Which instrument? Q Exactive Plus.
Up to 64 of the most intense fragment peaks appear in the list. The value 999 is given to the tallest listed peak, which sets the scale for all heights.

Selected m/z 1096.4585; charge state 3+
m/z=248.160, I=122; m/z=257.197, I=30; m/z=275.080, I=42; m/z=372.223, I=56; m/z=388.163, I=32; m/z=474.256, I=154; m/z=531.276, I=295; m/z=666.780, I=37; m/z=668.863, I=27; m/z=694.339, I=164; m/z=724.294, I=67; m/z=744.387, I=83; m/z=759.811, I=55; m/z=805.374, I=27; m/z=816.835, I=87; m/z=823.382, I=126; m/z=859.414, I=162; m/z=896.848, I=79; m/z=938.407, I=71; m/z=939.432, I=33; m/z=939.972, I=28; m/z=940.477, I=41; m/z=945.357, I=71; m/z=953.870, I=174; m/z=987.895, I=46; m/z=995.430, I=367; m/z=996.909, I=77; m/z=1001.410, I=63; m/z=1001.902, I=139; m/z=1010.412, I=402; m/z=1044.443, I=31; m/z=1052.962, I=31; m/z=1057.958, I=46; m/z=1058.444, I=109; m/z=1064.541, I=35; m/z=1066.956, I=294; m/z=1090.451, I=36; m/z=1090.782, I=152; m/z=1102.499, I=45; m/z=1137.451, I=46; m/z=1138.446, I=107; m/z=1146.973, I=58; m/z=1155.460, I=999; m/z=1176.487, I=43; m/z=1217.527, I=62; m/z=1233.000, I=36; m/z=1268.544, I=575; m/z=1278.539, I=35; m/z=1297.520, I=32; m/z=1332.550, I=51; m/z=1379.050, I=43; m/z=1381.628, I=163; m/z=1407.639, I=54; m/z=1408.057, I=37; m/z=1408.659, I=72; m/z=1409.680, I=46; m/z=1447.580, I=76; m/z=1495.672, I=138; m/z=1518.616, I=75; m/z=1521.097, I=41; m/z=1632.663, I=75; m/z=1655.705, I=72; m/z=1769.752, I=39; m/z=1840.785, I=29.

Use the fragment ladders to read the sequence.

Precursor m/z 1096.4585 at 3+ works out to 3286.354 Da neutral mass.

The y series goes from the C-terminus, and its starting value is water plus a proton (19.018):
y2 248.160: +229.142 = a gap that fits K + T (order open)
y4 474.256: +226.096 = a gap that fits E + P (order open)
y5 531.276: +57.020 = G
y6 694.339: +163.063 = Y
y7 823.382: +129.043 = E
y8 938.407: +115.025 = D
y9 995.430: +57.023 = G
y10 1155.460: +160.030 = C(+57.02)
y11 1268.544: +113.084 = L/I
y12 1381.628: +113.084 = L/I
y13 1495.672: +114.044 = N
y14 1655.705: +160.033 = C(+57.02)
y15 1769.752: +114.047 = N
y16 1840.785: +71.033 = A
Remaining mass between the last y ion and MH+: 1446.58 = a gap, not read here

b series read N-terminus first; origin at a proton (1.007):
b2 257.197: +256.190 = tentatively K + K
b3 372.223: +115.026 = D
b 744.387: +372.164 = tentatively W + W
b 859.414: +115.027 = D
b 1102.499: +243.085 = a gap that fits D + Q, or E + N, or G + W (order open)
b 1217.527: +115.028 = D
b 1332.550: +115.023 = D
b 1447.580: +115.030 = D
b 1518.616: +71.036 = A
b 1632.663: +114.047 = N

The steps fix [256.190 Da]D[372.164 Da]D[243.085 Da]DDDANC[+57.0215]NLLC[+57.0215]GDEYG[226.096 Da][229.142 Da], where a mass stands for residues that they leave open. Each L may be isoleucine.

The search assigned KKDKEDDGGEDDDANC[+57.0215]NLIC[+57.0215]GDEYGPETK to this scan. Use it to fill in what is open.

- KK: calculated 256.190, observed 256.190
- KED: calculated 372.164, observed 372.164
- GGE: calculated 243.086, observed 243.085
- PE: calculated 226.095, observed 226.096
- TK: calculated 229.143, observed 229.142
Its calculated mass is 3286.351 Da, and the precursor gives 3286.354.

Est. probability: 99%
Peak assignments: 248.16 is y2, 474.26 is y4, 531.28 is y5, 694.34 is y6, 823.38 is y7, 938.41 is y8, 995.43 is y9, 1155.46 is y10, 1268.54 is y11, 1381.63 is y12, 1495.67 is y13, 1655.71 is y14, 1769.75 is y15, 1840.79 is y16, 257.20 is b2, 372.22 is b3, 744.39 is b6, 859.41 is b7, 1102.50 is b10, 1217.53 is b11, 1332.55 is b12, 666.78 is b12^2, 1447.58 is b13, 724.29 is b13^2, 1518.62 is b14, 759.81 is b14^2, 1632.66 is b15, 816.84 is b15^2, 896.85 is b16^2, 953.87 is b17^2, 1010.41 is b18^2, 1066.96 is b19^2, 1146.97 is b20^2, 1233.00 is b22^2, 1297.52 is b23^2, 1379.05 is b24^2, 805.37 is y7-H2O, 1137.45 is y10-H2O, 945.36 is b17-NH3^2, 1001.41 is b18-H2O^2, 1001.90 is b18-NH3^2, 1057.96 is b19-H2O^2, 1058.44 is b19-NH3^2, 1090.45 is precursor-H2O^3, 1090.78 is precursor-NH3^3, 275.08 is int. NC[+57.0215], 388.16 is int. C[+57.0215]NL